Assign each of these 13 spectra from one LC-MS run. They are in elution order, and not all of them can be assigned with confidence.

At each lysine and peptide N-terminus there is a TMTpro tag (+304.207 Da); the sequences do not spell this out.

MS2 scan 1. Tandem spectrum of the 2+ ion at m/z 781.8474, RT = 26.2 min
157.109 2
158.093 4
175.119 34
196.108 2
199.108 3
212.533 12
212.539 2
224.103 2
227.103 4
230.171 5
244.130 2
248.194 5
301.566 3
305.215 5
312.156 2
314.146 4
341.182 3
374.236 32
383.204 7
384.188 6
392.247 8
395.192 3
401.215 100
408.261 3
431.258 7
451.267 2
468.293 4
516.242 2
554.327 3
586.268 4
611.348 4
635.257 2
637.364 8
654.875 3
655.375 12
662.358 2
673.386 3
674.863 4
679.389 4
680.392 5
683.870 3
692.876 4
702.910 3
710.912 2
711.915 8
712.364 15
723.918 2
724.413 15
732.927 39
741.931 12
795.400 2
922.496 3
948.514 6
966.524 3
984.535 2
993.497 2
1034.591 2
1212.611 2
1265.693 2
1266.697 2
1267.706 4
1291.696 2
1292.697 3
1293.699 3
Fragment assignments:
- 175.12: y(1) +R
- 401.22: y(3) +PE
- 516.24: y(4) +D
- 712.36: y(6) +PV
- 157.11: y(1)-H2O
- 158.09: y(1)-NH3
- 383.20: y(3)-H2O
- 384.19: y(3)-NH3
- 795.40: y(7)-H3PO4
- 993.50: y(9)-H3PO4
- 312.16: internal PVD
- 305.22: cleaved tag
Plausible peptides:
- S[+79.9663]PTT[+79.9663]PVDPER	0.90
- SPT[+79.9663]T[+79.9663]PVDPER	0.05
Positional isomers that this scan does not fully resolve.
Modified residues: phosphorylation on S1 and phosphorylation on T4; Monoisotopic mass: 1561.6751 Da; From protein: Calmodulin-regulated spectrin-associated protein 2 (Camsap2, Q8C1B1)

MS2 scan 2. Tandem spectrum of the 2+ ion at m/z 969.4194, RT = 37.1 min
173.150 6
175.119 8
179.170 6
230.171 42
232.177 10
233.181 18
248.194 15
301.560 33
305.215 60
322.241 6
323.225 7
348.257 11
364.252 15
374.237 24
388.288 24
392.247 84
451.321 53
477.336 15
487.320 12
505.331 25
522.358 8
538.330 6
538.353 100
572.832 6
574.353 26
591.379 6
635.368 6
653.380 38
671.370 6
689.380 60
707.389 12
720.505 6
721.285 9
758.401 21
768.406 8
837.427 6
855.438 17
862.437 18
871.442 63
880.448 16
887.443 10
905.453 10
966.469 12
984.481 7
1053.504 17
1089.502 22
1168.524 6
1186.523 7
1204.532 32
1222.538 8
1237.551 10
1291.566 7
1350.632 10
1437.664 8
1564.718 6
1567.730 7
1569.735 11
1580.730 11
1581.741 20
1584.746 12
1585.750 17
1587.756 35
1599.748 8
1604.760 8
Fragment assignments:
- 451.32: y(1) +K
- 538.35: y(2) +S
- 653.38: y(3) +D
- 768.41: y(4) +D
- 855.44: y(5) +S
- 984.48: y(6) +E
- 392.25: b(1) +S
- 505.33: b(2) +L
- 635.37: y(3)-H2O
- 837.43: y(5)-H2O
- 966.47: y(6)-H2O
- 1053.50: y(7)-H3PO4
- 1168.52: y(8)-H3PO4
- 487.32: b(2)-H2O
- 574.35: b(3)-H3PO4
- 689.38: b(4)-H3PO4
- 364.25: a(1)
- 477.34: a(2)
- 305.22: cleaved tag
Plausible peptides:
- SLS[+79.9663]DS[+79.9663]ESDDSK	0.90
- SLS[+79.9663]DSES[+79.9663]DDSK	0.05
Positional isomers that this scan does not fully resolve.
Modified residues: phosphorylation on S3 and phosphorylation on S5; Monoisotopic mass: 1936.8201 Da; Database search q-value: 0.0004; From protein: Chromobox protein homolog 3 (Cbx3, P23198)

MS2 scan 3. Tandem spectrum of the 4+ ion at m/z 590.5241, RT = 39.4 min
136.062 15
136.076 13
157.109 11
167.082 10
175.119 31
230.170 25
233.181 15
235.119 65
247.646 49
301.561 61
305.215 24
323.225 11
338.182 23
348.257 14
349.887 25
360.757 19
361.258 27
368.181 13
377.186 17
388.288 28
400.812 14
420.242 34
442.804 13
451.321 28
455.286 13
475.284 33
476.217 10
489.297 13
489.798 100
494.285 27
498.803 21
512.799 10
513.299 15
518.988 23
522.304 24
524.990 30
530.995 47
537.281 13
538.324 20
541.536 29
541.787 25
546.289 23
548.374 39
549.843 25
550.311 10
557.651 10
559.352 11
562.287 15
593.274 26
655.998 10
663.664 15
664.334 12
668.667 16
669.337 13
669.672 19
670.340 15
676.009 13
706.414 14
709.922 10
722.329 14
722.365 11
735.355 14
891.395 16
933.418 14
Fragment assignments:
- 175.12: y(1) +R
- 338.18: y(2) +Y
- 494.29: y(3) +R
- 247.65: y(3)(2+)
- 420.24: b(1) +D
- 455.29: b(3)(2+) +KG
- 157.11: y(1)-H2O
- 735.36: y(6)-H3PO4
- 368.18: y(6)-H3PO4(2+)
- 476.22: y(8)-H3PO4(2+)
- 593.27: y(10)-H3PO4(2+)
- 489.80: b(4)-H3PO4(2+)
- 538.32: b(5)-H3PO4(2+)
- 136.08: immonium Y
- 305.22: cleaved tag
Plausible peptides:
- DKGS[+79.9663]PHSEGS[+79.9663]DRYR	0.75
- DKGS[+79.9663]PHS[+79.9663]EGSDRYR	0.25
Positional isomers that this scan does not fully resolve.
From protein: Glutamate receptor ionotropic, NMDA 2A (Grin2a, P35436)

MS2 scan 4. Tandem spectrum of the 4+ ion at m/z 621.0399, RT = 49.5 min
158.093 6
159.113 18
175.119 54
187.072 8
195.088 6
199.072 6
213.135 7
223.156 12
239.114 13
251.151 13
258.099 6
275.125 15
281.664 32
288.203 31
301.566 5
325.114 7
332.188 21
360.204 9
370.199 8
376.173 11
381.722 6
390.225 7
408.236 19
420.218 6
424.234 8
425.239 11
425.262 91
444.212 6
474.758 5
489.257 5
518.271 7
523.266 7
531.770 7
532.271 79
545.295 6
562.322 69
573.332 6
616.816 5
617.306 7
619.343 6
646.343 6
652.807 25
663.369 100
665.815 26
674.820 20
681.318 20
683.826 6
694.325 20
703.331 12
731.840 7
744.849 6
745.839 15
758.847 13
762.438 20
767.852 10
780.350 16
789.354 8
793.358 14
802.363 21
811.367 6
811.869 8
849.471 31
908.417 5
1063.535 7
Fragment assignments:
- 175.12: y(1) +R
- 288.20: y(2) +I
- 425.26: y(3) +H
- 213.14: y(3)(2+)
- 562.32: y(4) +H
- 281.66: y(4)(2+)
- 663.37: y(5) +T
- 332.19: y(5)(2+)
- 762.44: y(6) +V
- 381.72: y(6)(2+)
- 849.47: y(7) +S
- 425.24: y(7)(2+)
- 518.27: y(9)(2+) +GE
- 360.20: b(3)(2+) +REE
- 424.23: b(4)(2+) +Q
- 474.76: b(5)(2+) +T
- 1063.54: b(6) +D
- 532.27: b(6)(2+)
- 158.09: y(1)-NH3
- 408.24: y(3)-NH3
- 545.30: y(4)-NH3
- 646.34: y(5)-NH3
- 573.33: b(2)-NH3
- 523.27: b(6)-H2O(2+)
- 617.31: b(8)-H3PO4(2+)
- 674.82: b(9)-H3PO4(2+)
- 703.33: b(10)-H3PO4(2+)
- 767.85: b(11)-H3PO4(2+)
- 811.37: b(12)-H3PO4(2+)
- 187.07: internal GE
- 223.16: internal HI-CO
- 239.11: internal TH
- 251.15: internal HI
- 275.13: internal HH
- 376.17: internal THH
- 489.26: internal THHI
- 811.87: b(12)-H3PO4(2+) 13C
Plausible peptides:
- REEQTDTS[+79.9663]DGESVTHHIR	0.65
- REEQTDT[+79.9663]SDGESVTHHIR	0.30
Positional isomers that this scan does not fully resolve.
From protein: Guanine nucleotide-binding protein-like 1 (Gnl1, P36916)

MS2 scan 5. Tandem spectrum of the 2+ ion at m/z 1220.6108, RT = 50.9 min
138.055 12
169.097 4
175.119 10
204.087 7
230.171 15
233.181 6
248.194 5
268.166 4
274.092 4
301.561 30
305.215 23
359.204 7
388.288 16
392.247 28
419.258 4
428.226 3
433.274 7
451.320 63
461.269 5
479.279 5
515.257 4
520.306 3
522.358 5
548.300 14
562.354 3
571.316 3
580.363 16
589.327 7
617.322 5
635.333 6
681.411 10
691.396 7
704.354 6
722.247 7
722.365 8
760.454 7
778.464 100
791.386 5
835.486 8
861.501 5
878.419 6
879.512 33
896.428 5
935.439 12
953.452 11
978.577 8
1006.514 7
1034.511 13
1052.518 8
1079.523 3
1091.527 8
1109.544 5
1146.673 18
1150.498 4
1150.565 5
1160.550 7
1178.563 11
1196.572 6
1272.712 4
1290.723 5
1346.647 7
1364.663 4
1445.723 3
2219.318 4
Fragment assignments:
- 451.32: y(1) +K
- 580.36: y(2) +E
- 681.41: y(3) +T
- 778.46: y(4) +P
- 879.51: y(5) +T
- 978.58: y(6) +V
- 1146.67: y(8) +PA
- 1290.72: y(10) +GS
- 392.25: b(1) +S
- 479.28: b(2) +S
- 1150.50: b(9)
- 562.35: y(2)-H2O
- 760.45: y(4)-H2O
- 861.50: y(5)-H2O
- 1272.71: y(10)-H2O
- 461.27: b(2)-H2O
- 548.30: b(3)-H3PO4
- 635.33: b(4)-H3PO4
- 722.37: b(5)-H3PO4
- 896.43: b(7)-H3PO4
- 953.45: b(8)-H3PO4
- 1052.52: b(9)-H3PO4
- 1109.54: b(10)-H3PO4
- 1196.57: b(11)-H3PO4
- 1364.66: b(13)-H3PO4
- 169.10: internal PA
- 268.17: internal PAV
- 305.22: cleaved tag
Plausible peptides:
- SSS[+79.9663]SSSSGVGSPAVTPTEK	0.35
- SSSS[+79.9663]SSSGVGSPAVTPTEK	0.25
- SSSSS[+79.9663]SSGVGSPAVTPTEK	0.15
- SSSSSS[+79.9663]SGVGSPAVTPTEK	0.10
Positional isomers that this scan does not fully resolve.
From protein: SLIT-ROBO Rho GTPase-activating protein 3 (Srgap3, Q812A2)

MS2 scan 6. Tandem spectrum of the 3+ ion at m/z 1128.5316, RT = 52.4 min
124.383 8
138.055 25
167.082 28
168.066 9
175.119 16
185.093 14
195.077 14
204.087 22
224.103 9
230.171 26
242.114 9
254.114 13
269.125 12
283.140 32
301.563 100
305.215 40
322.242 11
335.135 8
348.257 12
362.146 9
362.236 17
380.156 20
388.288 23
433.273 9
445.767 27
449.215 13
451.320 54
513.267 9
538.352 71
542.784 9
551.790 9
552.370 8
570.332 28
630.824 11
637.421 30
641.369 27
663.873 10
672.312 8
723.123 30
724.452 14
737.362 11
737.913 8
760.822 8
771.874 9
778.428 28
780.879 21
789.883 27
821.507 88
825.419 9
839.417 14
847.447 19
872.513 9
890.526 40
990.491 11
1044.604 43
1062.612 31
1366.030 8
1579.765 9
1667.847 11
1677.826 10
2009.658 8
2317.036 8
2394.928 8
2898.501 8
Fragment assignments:
- 451.32: y(1) +K
- 538.35: y(2) +S
- 637.42: y(3) +V
- 724.45: y(4) +S
- 821.51: y(5) +P
- 362.24: b(1) +G
- 433.27: b(2) +A
- 570.33: b(3) +H
- 641.37: b(4) +A
- 778.43: b(5) +H
- 890.53: y(6)-H3PO4
- 445.77: y(6)-H3PO4(2+)
- 1044.60: y(8)-H3PO4
- 663.87: y(11)-H3PO4(2+)
- 847.45: b(6)-H3PO4
- 551.79: b(9)-H3PO4(2+)
- 630.82: b(11)-H3PO4(2+)
- 789.88: b(15)-H3PO4(2+)
- 1677.83: b(16)-H3PO4
- 839.42: b(16)-H3PO4(2+)
- 167.08: internal PS-H2O
- 185.09: internal PS
- 224.10: internal SPG-H2O
- 242.11: internal SPG
- 283.14: internal PGQ
- 305.22: cleaved tag
Plausible peptides:
- GAHAHS[+79.9663]GPTSAGSSSVPSPGQPGS[+79.9663]PSVSK	0.65
- GAHAHSGPT[+79.9663]SAGSSSVPSPGQPGS[+79.9663]PSVSK	0.20
Positional isomers that this scan does not fully resolve.
From protein: Protein piccolo (Pclo, Q9QYX7)

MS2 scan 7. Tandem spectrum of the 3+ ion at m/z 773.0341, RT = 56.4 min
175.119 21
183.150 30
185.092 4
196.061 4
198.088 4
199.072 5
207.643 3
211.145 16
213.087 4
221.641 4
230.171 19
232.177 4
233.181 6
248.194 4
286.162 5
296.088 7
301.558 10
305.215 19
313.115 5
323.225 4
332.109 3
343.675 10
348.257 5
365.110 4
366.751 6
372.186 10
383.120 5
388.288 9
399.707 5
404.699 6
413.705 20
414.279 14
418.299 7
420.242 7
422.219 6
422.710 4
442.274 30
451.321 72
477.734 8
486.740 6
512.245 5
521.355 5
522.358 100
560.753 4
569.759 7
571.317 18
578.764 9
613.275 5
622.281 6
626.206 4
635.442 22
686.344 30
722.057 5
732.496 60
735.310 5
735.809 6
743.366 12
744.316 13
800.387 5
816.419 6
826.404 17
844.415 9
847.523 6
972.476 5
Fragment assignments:
- 451.32: y(1) +K
- 522.36: y(2) +A
- 635.44: y(3) +L
- 732.50: y(4) +P
- 366.75: y(4)(2+)
- 847.52: y(5) +D
- 442.27: b(1) +H
- 221.64: b(1)(2+)
- 571.32: b(2) +E
- 286.16: b(2)(2+)
- 686.34: b(3) +D
- 343.68: b(3)(2+)
- 743.37: b(4) +G
- 372.19: b(4)(2+)
- 844.42: b(5) +T
- 422.71: b(5)(2+)
- 972.48: b(6) +Q
- 486.74: b(6)(2+)
- 826.40: b(5)-H2O
- 413.71: b(5)-H2O(2+)
- 477.73: b(6)-H2O(2+)
- 578.76: b(8)-H3PO4(2+)
- 622.28: b(9)-H3PO4(2+)
- 744.32: b(11)-H3PO4(2+)
- 414.28: a(1)
- 816.42: a(5)
- 183.15: internal PL-CO
- 185.09: internal DP-CO
- 211.15: internal PL
- 213.09: internal DP
- 332.11: internal DSE
- 305.22: cleaved tag
Plausible peptides:
- HEDGTQS[+79.9663]DSEDPLAK	0.90
- HEDGTQSDS[+79.9663]EDPLAK	0.05
Positional isomers that this scan does not fully resolve.
Modified residues: phosphorylation on S7; Monoisotopic mass: 2316.0768 Da; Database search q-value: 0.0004; From protein: Centrosomal protein of 170 kDa protein B (Cep170b, Q80U49)

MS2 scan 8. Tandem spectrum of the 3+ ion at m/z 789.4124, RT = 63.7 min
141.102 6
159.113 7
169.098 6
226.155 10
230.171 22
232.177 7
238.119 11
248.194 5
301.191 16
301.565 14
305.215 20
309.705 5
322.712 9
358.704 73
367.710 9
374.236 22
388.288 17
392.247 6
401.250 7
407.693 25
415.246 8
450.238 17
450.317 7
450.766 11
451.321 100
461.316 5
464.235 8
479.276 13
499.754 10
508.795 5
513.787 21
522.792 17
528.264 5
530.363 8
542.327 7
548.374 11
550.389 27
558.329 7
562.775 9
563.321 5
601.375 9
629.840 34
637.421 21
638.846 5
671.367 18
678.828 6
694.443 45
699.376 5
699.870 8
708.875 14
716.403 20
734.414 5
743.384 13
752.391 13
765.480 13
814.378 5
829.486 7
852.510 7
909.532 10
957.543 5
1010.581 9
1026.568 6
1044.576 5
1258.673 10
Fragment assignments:
- 451.32: y(1) +K
- 550.39: y(2) +V
- 637.42: y(3) +S
- 694.44: y(4) +G
- 765.48: y(5) +A
- 852.51: y(6) +S
- 909.53: y(7) +G
- 1010.58: y(8) +T
- 461.32: b(1) +R
- 814.38: b(4) +AS[+79.9663]D
- 407.69: b(4)(2+)
- 464.24: b(5)(2+) +L
- 499.75: b(6)(2+) +A
- 528.26: b(7)(2+) +G
- 678.83: b(10)(2+) +SVD
- 374.24: y(5)-H2O(2+)
- 601.38: b(3)-H3PO4
- 301.19: b(3)-H3PO4(2+)
- 716.40: b(4)-H3PO4
- 358.70: b(4)-H3PO4(2+)
- 829.49: b(5)-H3PO4
- 415.25: b(5)-H3PO4(2+)
- 450.77: b(6)-H3PO4(2+)
- 957.54: b(7)-H3PO4
- 479.28: b(7)-H3PO4(2+)
- 1044.58: b(8)-H3PO4
- 522.79: b(8)-H3PO4(2+)
- 562.78: b(8)-H2O(2+)
- 1258.67: b(10)-H3PO4
- 629.84: b(10)-H3PO4(2+)
- 708.88: b(12)-H3PO4(2+)
- 752.39: b(13)-H3PO4(2+)
- 305.22: cleaved tag
Plausible peptides:
- RAS[+79.9663]DLAGSVDTGSAGSVK	0.99
Modified residues: phosphorylation on S3; Monoisotopic mass: 2365.2136 Da; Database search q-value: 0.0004; From protein: Caskin-1 (Caskin1, Q6P9K8)

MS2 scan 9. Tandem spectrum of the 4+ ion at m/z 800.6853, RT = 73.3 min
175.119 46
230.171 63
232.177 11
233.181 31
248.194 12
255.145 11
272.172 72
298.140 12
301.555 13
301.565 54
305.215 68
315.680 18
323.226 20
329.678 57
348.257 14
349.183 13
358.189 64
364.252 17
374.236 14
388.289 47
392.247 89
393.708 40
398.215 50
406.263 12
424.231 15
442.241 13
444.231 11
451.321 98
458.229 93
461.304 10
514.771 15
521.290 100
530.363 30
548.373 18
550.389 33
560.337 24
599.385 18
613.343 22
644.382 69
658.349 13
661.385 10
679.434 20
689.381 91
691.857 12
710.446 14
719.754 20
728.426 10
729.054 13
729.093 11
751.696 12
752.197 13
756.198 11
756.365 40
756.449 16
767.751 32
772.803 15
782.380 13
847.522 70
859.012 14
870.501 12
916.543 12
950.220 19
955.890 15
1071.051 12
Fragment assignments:
- 451.32: y(1) +K
- 550.39: y(2) +V
- 679.43: y(3) +E
- 847.52: y(5) +PA
- 392.25: b(1) +S
- 560.34: b(3) +PA
- 689.38: b(4) +E
- 916.54: y(6)-H3PO4
- 710.45: y(8)-H3PO4(2+)
- 859.01: y(11)-H3PO4(2+)
- 644.38: b(7)-H3PO4(2+)
- 728.43: b(9)-H3PO4(2+)
- 364.25: a(1)
- 461.30: a(2)
- 661.39: a(4)
- 298.14: internal PAE
- 305.22: cleaved tag
Plausible peptides:
- SPAEPKS[+79.9663]PAEAKS[+79.9663]PAEVK	0.99
Modified residues: phosphorylation on S7 and phosphorylation on S13; Monoisotopic mass: 3198.7085 Da; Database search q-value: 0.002; From protein: Neurofilament heavy polypeptide (Nefh, P19246)

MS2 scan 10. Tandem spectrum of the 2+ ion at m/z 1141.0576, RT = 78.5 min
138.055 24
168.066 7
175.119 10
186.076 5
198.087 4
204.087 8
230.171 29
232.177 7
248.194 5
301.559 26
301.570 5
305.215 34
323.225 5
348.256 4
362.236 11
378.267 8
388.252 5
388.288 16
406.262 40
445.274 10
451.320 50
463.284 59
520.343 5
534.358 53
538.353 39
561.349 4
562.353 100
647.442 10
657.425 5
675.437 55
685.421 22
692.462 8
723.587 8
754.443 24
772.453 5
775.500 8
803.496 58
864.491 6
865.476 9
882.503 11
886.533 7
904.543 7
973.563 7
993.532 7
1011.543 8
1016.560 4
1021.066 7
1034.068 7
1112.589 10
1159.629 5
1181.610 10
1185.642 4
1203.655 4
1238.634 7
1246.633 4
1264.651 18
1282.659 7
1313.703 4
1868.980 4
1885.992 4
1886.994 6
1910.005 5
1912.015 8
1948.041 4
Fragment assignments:
- 451.32: y(1) +K
- 538.35: y(2) +S
- 685.42: y(3) +F
- 406.26: b(1) +T
- 463.28: b(2) +G
- 562.35: b(3) +V
- 675.44: b(4) +I
- 803.50: b(5) +Q
- 904.54: b(6) +T
- 520.34: y(2)-H2O
- 754.44: y(4)-H3PO4
- 882.50: y(5)-H3PO4
- 1011.54: y(6)-H3PO4
- 1112.59: y(7)-H3PO4
- 445.27: b(2)-H2O
- 657.43: b(4)-H2O
- 886.53: b(6)-H2O
- 973.56: b(7)-H3PO4
- 1203.66: b(9)-H3PO4
- 378.27: a(1)
- 534.36: a(3)
- 647.44: a(4)
- 775.50: a(5)
- 305.22: cleaved tag
Plausible peptides:
- TGVIQTS[+79.9663]TEQS[+79.9663]FSK	0.90
Modified residues: phosphorylation on S7 and phosphorylation on S11; Monoisotopic mass: 2280.0937 Da; From protein: Microtubule-associated protein 2 (Map2, P20357)

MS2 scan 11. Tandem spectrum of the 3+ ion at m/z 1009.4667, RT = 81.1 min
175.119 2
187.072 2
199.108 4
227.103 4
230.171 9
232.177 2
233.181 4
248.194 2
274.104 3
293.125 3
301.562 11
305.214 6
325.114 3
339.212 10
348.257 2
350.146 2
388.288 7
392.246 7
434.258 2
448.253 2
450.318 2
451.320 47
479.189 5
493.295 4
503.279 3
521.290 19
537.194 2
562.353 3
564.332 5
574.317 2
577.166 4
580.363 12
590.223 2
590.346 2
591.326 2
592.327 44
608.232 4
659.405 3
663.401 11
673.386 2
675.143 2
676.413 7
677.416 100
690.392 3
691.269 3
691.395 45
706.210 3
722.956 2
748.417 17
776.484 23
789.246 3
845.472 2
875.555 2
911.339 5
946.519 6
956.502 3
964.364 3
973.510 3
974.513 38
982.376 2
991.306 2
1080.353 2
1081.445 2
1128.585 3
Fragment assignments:
- 451.32: y(1) +K
- 580.36: y(2) +E
- 677.42: y(3) +P
- 339.21: y(3)(2+)
- 776.48: y(4) +V
- 875.56: y(5) +V
- 392.25: b(1) +S
- 521.29: b(2) +E
- 592.33: b(3) +A
- 691.40: b(4) +V
- 748.42: b(5) +G
- 845.47: b(6) +P
- 974.51: b(7) +E
- 1128.59: b(9) +PG
- 562.35: y(2)-H2O
- 659.41: y(3)-H2O
- 503.28: b(2)-H2O
- 574.32: b(3)-H2O
- 673.39: b(4)-H2O
- 956.50: b(7)-H2O
- 493.30: a(2)
- 564.33: a(3)
- 663.40: a(4)
- 946.52: a(7)
- 187.07: internal GE
- 199.11: internal PE-CO
- 227.10: internal PE
- 274.10: internal SGE
- 305.21: cleaved tag
Plausible peptides:
- SEAVGPEPGS[+79.9663]SGEETS[+79.9663]DAVVPEK	0.25
- SEAVGPEPGSS[+79.9663]GEETS[+79.9663]DAVVPEK	0.20
- SEAVGPEPGS[+79.9663]SGEET[+79.9663]SDAVVPEK	0.15
- SEAVGPEPGSSGEET[+79.9663]S[+79.9663]DAVVPEK	0.15
Positional isomers that this scan does not fully resolve.

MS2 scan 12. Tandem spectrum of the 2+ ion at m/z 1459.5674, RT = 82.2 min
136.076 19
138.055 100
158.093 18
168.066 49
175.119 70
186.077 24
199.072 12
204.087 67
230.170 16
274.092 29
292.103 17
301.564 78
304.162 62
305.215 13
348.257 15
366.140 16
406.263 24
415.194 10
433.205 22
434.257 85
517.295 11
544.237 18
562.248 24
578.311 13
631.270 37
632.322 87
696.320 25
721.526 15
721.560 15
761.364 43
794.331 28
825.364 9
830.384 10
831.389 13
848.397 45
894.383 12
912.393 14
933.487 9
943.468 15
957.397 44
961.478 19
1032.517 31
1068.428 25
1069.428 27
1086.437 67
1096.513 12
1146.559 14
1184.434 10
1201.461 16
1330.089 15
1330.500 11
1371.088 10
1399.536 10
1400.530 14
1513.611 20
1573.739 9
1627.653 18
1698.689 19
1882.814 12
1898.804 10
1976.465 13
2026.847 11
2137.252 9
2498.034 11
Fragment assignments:
- 175.12: y(1) +R
- 304.16: y(2) +E
- 433.21: y(3) +E
- 562.25: y(4) +E
- 434.26: b(1) +E
- 696.32: b(3) +M[+15.9949]D
- 825.36: b(4) +E
- 912.39: b(5) +S
- 1096.51: b(7) +LA
- 158.09: y(1)-NH3
- 415.19: y(3)-H2O
- 544.24: y(4)-H2O
- 631.27: y(5)-H3PO4
- 794.33: y(6)-H3PO4
- 957.40: y(7)-H3PO4
- 1086.44: y(8)-H3PO4
- 1201.46: y(9)-H3PO4
- 1330.50: y(10)-H3PO4
- 517.30: b(2)-CH4SO
- 632.32: b(3)-CH4SO
- 761.36: b(4)-CH4SO
- 848.40: b(5)-CH4SO
- 894.38: b(5)-H2O
- 961.48: b(6)-CH4SO
- 1032.52: b(7)-CH4SO
- 1146.56: b(8)-CH4SO
- 406.26: a(1)
- 136.08: immonium Y
- 305.22: cleaved tag
Plausible peptides:
- EM[+15.9949]DESLANLS[+79.9663]EDEYYS[+79.9663]EEER	0.98
Modified residues: oxidation on M2, phosphorylation on S10 and phosphorylation on S16; Monoisotopic mass: 2917.1098 Da; From protein: Lysine-specific histone demethylase 1A (Kdm1a, Q6ZQ88)

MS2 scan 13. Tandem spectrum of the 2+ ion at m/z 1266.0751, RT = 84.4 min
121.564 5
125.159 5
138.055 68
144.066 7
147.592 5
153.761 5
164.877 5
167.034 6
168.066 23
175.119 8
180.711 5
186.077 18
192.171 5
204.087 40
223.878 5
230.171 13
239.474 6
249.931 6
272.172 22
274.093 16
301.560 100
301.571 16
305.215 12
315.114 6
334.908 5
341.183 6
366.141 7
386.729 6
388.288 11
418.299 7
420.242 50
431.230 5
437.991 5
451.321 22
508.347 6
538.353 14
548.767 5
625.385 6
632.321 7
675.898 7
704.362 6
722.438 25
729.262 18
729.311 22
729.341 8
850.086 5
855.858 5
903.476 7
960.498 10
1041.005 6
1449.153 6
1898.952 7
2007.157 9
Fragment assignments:
- 451.32: y(1) +K
- 538.35: y(2) +S
- 625.39: y(3) +S
- 722.44: y(4) +P
- 420.24: b(1) +D
- 632.32: b(3) +PD
- 903.48: b(6) +SAL
- 960.50: b(7) +G
- 305.22: cleaved tag
Plausible peptides:
- DPDSALGIS[+79.9663]DGETS[+79.9663]PSSK	0.55
- DPDSALGISDGET[+79.9663]S[+79.9663]PSSK	0.25
- DPDSALGIS[+79.9663]DGET[+79.9663]SPSSK	0.10
Positional isomers that this scan does not fully resolve.
From protein: Cordon-bleu protein-like 1 (Cobll1, Q3UMF0)

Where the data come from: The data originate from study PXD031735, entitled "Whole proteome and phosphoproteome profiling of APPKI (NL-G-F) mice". Derived from Mus musculus. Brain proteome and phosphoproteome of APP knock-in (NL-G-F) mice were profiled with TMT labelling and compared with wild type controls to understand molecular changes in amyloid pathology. Digested with trypsin. These are HCD spectra acquired on Q Exactive HF.